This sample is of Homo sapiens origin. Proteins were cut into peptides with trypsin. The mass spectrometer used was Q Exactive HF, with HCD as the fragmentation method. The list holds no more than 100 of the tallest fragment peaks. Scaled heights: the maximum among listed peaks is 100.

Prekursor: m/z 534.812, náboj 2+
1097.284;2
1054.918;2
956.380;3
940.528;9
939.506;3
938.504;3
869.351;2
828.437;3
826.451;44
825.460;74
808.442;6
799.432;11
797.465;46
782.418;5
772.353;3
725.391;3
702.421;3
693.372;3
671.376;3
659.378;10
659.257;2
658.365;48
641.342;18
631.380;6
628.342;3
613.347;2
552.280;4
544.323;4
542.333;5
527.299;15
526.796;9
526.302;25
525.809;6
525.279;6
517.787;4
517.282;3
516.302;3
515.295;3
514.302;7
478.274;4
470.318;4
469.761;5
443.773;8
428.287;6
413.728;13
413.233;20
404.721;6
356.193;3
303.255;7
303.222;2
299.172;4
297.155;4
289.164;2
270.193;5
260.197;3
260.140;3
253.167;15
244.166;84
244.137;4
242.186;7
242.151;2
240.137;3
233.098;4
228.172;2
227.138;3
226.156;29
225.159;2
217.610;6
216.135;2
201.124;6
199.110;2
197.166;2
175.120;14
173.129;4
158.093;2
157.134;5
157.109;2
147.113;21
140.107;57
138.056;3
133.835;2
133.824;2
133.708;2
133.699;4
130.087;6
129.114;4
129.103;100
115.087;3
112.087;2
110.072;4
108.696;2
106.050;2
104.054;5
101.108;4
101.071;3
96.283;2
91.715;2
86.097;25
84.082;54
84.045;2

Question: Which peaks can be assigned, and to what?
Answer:
147.113 → y1 +K
244.166 → y2 +P
428.287 → y3 +K(+56.03)
542.333 → y4 +N
671.376 → y5 +E
799.432 → y6 +Q
478.274 → y7(2+) +R
270.193 → b2 +LR
527.299 → b4 +QE
641.342 → b5 +N
825.460 → b6 +K(+56.03)
413.233 → b6(2+)
129.103 → y1-H2O
130.087 → y1-NH3
226.156 → y2-H2O
227.138 → y2-NH3
938.504 → y7-NH3
469.761 → y7-NH3(2+)
253.167 → b2-NH3
808.442 → b6-NH3
404.721 → b6-NH3(2+)
613.347 → a5
797.465 → a6
525.809 → parent-H2O(2+)
526.302 → parent-NH3(2+)
84.045 → E-H2O immonium
84.082 → K-NH3 immonium
86.097 → L/I immonium
101.071 → Q immonium
101.108 → K immonium
112.087 → R-NH3 immonium
129.114 → R immonium
939.506 → y7-NH3 isotope

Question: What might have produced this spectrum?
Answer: LRQENK(+56.03)PK (prob. 90%)

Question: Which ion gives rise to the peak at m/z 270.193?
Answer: The peak at m/z 270.193 is assigned to b2, which represents the first 2 residues (LR), charge 1+.